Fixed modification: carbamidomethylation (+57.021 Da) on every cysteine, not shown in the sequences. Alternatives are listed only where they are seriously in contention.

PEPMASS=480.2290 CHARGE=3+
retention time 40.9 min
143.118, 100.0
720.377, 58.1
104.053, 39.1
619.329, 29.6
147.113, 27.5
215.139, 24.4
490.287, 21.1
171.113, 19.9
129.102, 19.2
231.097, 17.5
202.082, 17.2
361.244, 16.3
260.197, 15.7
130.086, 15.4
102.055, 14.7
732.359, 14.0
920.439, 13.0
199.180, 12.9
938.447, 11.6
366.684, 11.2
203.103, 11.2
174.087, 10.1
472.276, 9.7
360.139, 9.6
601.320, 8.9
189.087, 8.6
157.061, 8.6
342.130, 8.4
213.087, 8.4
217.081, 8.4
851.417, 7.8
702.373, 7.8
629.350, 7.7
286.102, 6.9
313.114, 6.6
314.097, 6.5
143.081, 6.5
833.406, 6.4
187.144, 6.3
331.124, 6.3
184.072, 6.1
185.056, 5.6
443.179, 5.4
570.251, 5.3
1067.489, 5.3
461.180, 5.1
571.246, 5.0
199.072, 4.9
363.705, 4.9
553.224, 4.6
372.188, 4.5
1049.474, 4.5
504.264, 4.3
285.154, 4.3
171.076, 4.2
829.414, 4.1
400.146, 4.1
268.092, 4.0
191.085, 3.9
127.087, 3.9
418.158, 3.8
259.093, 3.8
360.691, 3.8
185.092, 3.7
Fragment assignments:
- 143.118: a2
- 720.377: y6
- 104.053: Imm-M
- 619.329: y5
- 147.113: y1
- 215.139: int TL
- 490.287: y4
- 171.113: b2
- 129.102: y1-H2O
- 231.097: int TE
- 202.082: int NS
- 361.244: y3
- 260.197: y2
- 130.086: y1-NH3
- 102.055: Imm-E
- 920.439: y8-H2O
- 938.447: y8
- 203.103: int TE-CO
- 174.087: int NS-CO
- 472.276: y4-H2O
- 360.139: int TEE
- 601.320: y5-H2O
- 189.087: int SE-CO
- 342.130: int TEE-H2O
- 213.087: int TE-H2O
- 217.081: int SE
- 851.417: y7
- 702.373: y6-H2O
- 313.114: int NSE-H2O
- 833.406: y7-H2O
- 187.144: int TL-CO
- 331.124: int NSE
- 184.072: int NS-H2O
- 570.251: b6-H2O
- 1067.489: y9
- 199.072: int SE-H2O
- 372.188: b4
- 1049.474: y9-H2O
- 285.154: b3
- 418.158: int NSES
- 259.093: int EE
- 360.691: y6++
Best candidate: GLNSESMTEETLK - 99%
Mods: none | Monoisotopic mass: 1437.6657 Da | Precursor mass error: -0.4 ppm | Protein: Carbamoyl-phosphate synthase [ammonia], mitochondrial (CPS1, P31327) | Residues: 893-905 | Protein's organism: Homo sapiens | Precursor neutral mass: 1437.665 Da | Stretches of unproven order: G1-L2

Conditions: This sample is of Homo sapiens origin. The protein sample was treated with trypsin for digestion. Fragmentation type: HCD.